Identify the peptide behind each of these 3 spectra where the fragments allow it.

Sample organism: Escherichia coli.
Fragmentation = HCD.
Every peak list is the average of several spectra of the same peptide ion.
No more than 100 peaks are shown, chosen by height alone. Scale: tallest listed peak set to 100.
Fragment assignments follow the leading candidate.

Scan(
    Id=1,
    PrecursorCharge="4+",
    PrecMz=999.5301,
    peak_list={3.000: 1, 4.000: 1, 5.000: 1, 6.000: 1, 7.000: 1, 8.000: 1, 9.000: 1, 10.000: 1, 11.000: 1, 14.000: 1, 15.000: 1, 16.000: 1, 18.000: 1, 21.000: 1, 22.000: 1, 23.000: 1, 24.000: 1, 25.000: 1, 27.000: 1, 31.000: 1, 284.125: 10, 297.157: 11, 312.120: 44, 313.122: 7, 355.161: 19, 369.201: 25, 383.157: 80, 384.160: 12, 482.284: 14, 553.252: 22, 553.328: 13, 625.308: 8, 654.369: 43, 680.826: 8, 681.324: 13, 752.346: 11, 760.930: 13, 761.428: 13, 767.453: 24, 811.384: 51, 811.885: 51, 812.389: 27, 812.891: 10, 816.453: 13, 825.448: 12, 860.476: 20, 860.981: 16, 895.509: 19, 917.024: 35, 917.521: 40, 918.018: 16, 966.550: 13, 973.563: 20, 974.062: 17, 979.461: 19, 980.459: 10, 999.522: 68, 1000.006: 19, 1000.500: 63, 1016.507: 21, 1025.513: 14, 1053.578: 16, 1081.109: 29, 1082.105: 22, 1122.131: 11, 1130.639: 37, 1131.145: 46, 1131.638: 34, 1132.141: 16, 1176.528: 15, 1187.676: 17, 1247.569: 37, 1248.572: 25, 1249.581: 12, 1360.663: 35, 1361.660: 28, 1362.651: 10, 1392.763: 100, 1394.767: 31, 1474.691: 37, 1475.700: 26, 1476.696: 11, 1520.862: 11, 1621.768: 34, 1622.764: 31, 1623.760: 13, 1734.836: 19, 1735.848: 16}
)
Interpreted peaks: [(1392.76, "y13"), (383.16, "b4"), (999.52, "prec⁴⁺"), (811.38, "b17²⁺"), (811.89, "b17²⁺ iso1"), (312.12, "b3"), (654.37, "y6"), (917.52, "y17²⁺ iso1"), (1474.69, "b16"), (1247.57, "b14"), (1360.66, "b15"), (917.02, "y17²⁺"), (1621.77, "b17"), (1622.76, "b17 iso1"), (1361.66, "b15 iso1"), (812.39, "b17²⁺ iso2"), (1475.70, "b16 iso1"), (369.20, "y3"), (1248.57, "b14 iso1"), (767.45, "y7"), (1016.51, "b21-H2O²⁺"), (860.48, "y16²⁺"), (973.56, "y18²⁺"), (895.51, "y8"), (1734.84, "b18"), (355.16, "a4"), (1187.68, "y22²⁺"), (974.06, "y18²⁺ iso1"), (918.02, "y17²⁺ iso2"), (860.98, "y16²⁺ iso1"), (1053.58, "y10"), (1735.85, "b18 iso1"), (1176.53, "b13"), (1025.51, "b21²⁺"), (482.28, "y4"), (553.33, "y5"), (681.32, "b8"), (760.93, "y14²⁺"), (966.55, "y9"), (816.45, "y15-NH3²⁺"), (761.43, "y14²⁺ iso1"), (1623.76, "b17 iso2"), (1249.58, "b14 iso2"), (384.16, "b4 iso1"), (1476.70, "b16 iso2"), (1520.86, "y14"), (1122.13, "y21-H2O²⁺"), (284.13, "a3"), (1362.65, "b15 iso2"), (812.89, "b17²⁺ iso3"), (680.83, "b15²⁺"), (313.12, "b3 iso1")]
Sequence: Q[Gln->pyro-Glu]EAALGAGAAHSEALNFIVN[Deamidated]TILAQKPELSAQLTAIGHR (prob. 0.85); or Q[Gln->pyro-Glu]EAALGAGAAHSEALN[Deamidated]FIVNTILAQKPELSAQLTAIGHR (prob. 0.15)
Chemical formula: C176H284N50O56
Monoisotopic mass: 3994.0912 Da
Share of listed intensity explained: 77%
Cleavages seen: 22 of 38

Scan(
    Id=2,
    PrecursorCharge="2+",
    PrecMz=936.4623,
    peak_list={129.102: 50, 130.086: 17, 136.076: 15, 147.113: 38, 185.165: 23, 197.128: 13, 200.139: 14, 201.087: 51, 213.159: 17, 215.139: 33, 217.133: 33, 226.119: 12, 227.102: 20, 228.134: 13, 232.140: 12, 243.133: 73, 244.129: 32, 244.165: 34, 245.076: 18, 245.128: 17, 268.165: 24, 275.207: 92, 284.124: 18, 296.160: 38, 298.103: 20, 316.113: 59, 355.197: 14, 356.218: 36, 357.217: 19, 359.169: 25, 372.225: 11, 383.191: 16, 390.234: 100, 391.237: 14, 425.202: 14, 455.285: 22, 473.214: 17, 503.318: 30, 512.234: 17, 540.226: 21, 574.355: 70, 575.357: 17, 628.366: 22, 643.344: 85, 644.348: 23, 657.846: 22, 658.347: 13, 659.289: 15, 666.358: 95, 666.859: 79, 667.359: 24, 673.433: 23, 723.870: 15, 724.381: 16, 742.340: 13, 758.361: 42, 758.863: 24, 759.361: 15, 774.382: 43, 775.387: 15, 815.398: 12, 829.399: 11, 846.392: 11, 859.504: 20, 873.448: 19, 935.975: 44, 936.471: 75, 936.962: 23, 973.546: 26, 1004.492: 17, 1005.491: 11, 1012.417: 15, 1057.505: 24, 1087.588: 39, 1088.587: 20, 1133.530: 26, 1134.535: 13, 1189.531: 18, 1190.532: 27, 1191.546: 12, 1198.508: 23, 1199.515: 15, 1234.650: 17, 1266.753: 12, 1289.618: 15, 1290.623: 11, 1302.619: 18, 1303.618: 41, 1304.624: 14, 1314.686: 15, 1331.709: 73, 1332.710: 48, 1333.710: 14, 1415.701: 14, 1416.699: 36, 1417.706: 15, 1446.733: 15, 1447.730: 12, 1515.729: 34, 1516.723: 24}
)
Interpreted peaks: [(390.23, "y3"), (275.21, "y2"), (936.47, "prec²⁺"), (574.36, "y5"), (316.11, "int(AED)"), (129.10, "y1-H2O"), (147.11, "y1"), (296.16, "b3"), (503.32, "y4"), (973.55, "y8"), (268.17, "a3"), (936.96, "prec²⁺ iso1"), (540.23, "b5"), (298.10, "int(AED-H2O)"), (859.50, "y7"), (357.22, "int(LN[Deamidated]K)"), (512.23, "a5"), (130.09, "y1-NH3"), (575.36, "y5 iso1"), (391.24, "y3 iso1"), (425.20, "b4"), (197.13, "a2"), (815.40, "y14-H2O²⁺"), (372.23, "y3-H2O")]
Sequence: Q[Gln->pyro-Glu]LAEDPFN[Deamidated]NWVALN[Deamidated]KK (prob. 0.95)
Chemical formula: C86H126N20O27
Monoisotopic mass: 1870.9101 Da
Share of listed intensity explained: 30%
Cleavages seen: 10 of 15

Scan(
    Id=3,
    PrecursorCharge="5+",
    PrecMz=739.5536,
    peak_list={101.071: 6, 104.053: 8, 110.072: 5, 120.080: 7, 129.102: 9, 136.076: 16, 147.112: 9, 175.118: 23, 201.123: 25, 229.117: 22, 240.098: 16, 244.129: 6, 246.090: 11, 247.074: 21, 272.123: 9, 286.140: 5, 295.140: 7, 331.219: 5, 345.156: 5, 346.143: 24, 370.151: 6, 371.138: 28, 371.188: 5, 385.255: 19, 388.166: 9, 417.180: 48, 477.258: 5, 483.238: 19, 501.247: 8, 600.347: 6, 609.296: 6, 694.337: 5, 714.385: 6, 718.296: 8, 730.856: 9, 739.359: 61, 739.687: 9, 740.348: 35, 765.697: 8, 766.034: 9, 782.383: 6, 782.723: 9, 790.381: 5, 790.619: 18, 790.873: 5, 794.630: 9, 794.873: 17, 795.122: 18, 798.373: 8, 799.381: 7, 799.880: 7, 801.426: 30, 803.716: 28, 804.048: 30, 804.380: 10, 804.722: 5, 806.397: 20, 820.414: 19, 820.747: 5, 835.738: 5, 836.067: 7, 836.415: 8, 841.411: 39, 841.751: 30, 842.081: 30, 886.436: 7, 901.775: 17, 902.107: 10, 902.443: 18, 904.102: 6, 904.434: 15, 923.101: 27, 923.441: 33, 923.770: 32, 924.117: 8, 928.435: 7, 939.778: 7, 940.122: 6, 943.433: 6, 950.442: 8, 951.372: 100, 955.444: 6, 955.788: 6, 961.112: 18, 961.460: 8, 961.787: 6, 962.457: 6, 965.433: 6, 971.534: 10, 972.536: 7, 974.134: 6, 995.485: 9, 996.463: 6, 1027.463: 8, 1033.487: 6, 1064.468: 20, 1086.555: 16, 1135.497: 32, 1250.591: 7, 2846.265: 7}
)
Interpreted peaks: [(923.44, "y24³⁺ iso1"), (923.77, "y24³⁺ iso2"), (801.43, "y6"), (371.14, "b3-NH3"), (923.10, "y24³⁺"), (175.12, "y1"), (483.24, "b4-H2O"), (961.11, "y25³⁺"), (240.10, "b2-NH3"), (904.43, "y15²⁺"), (388.17, "b3"), (924.12, "y24³⁺ iso3"), (961.46, "y16²⁺"), (798.37, "y20³⁺"), (104.05, "imm. M"), (501.25, "b4"), (1250.59, "b23²⁺"), (904.10, "y23³⁺"), (101.07, "a1"), (370.15, "b3-H2O"), (694.34, "b6-H2O"), (110.07, "imm. H"), (331.22, "y2")]
Sequence: QQMLPNTNGGM[Oxidation]LNSNRNPDSSLNQQHMLPERR (prob. 0.80); or QQMLPNTNGGMLNSNRNPDSSLNQQHM[Oxidation]LPERR (prob. 0.05)